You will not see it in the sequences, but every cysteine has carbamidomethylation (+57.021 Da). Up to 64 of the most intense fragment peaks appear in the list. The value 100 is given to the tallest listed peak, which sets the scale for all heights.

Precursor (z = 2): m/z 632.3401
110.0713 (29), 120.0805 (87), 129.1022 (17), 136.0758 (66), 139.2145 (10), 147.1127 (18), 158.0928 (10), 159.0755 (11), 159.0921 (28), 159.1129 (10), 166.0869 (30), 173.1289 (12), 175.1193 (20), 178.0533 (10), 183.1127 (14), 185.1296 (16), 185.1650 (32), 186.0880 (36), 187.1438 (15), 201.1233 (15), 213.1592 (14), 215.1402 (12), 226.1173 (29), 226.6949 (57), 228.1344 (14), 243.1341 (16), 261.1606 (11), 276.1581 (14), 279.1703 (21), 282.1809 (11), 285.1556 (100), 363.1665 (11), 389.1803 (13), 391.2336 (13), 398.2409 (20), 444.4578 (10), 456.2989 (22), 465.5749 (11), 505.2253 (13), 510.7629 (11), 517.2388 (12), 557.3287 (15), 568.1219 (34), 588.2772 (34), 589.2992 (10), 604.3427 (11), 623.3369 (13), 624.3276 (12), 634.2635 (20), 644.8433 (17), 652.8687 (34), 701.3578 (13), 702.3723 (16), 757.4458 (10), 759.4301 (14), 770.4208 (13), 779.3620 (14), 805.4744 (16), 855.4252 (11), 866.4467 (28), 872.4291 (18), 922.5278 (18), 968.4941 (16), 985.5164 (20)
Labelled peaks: 120.0805 = immonium F | 136.0758 = immonium Y | 158.0928 = a2+ | 166.0869 = y1+ | 186.0880 = b2+ | 261.1606 = y2-H2O+ | 279.1703 = y2+ | 285.1556 = b3+ | 363.1665 = YQA internal | 389.1803 = PQY internal | 398.2409 = b4+ | 517.2388 = PQYQ internal | 588.2772 = PQYQA internal | 623.3369 = precursor-H2O++ | 866.4467 = y7+ | 968.4941 = b9-NH3+ | 985.5164 = b9+
Putative peptide: NAVIPQYQALF
Posterior probability: 98%
Modifications: none
Chemical formula: C60H90N14O16
Mass error: -0.2 ppm
Peptide ends: one end was not made by the enzyme
Residues the ladder does not order: N1-A2, P5-A9

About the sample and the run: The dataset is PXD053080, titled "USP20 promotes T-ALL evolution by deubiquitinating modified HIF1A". The sample derives from Homo sapiens. Recorded for this sample: material: cell lysate immunoprecipitate; genotype: USP20-Flag overexpression; treatment: anti-Flag (USP20-Flag) pull-down. Peptides were generated by digestion with trypsin. Acquisition was done on Orbitrap Exploris 480. Charge deconvolution was applied to those fragments whose charge was readable.